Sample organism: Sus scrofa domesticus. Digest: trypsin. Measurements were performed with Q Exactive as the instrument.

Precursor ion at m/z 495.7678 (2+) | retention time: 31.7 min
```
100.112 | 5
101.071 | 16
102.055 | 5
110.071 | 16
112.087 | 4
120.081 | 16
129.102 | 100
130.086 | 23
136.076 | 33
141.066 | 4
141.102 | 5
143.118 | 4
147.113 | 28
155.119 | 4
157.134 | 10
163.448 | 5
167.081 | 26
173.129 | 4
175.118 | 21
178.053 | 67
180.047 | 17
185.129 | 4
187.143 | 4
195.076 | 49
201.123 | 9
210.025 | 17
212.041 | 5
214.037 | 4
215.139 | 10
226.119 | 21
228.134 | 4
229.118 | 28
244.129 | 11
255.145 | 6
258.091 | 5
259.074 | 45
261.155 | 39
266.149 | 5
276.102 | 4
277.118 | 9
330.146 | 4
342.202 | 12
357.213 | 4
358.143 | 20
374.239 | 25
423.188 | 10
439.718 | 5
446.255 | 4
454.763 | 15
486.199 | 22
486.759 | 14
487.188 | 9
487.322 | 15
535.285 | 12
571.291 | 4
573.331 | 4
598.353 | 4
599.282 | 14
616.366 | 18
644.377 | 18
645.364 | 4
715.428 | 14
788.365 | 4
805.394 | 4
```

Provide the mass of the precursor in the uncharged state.
The value is 989.521 Da, the product of (m/z − 1.00728) and 2.

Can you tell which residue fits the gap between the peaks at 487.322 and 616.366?
The spacing of 129.044 matches glutamate (E), whose residue mass is 129.043.

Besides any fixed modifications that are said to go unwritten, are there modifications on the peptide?
Yes, the following: oxidation on M2.

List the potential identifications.
QM(ox)VEILNK - 99%

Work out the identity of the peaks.
y1-H2O	129.102
b2-NH3	259.074
y2	261.155
y1	147.113
y3	374.239
y1-NH3	130.086
b4-H2O	486.199
b3-NH3	358.143
y5	616.366
a1	101.071
y4	487.322
precursor-H2O++	486.759
b5-H2O	599.282
y6	715.428
internal VEI	342.202
y2-NH3	244.129
b4-NH3	487.188
b2-H2O	258.091
Imm-E	102.055
b2	276.102
y3-NH3	357.213
y5-H2O	598.353

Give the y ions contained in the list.
y1, y2, y3, y4, y5 and y6.

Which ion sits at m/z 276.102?
That peak, m/z 276.102, is b2: the first 2 residues (QM), charge 1+.

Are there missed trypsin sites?
No missed sites.

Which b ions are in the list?
b2.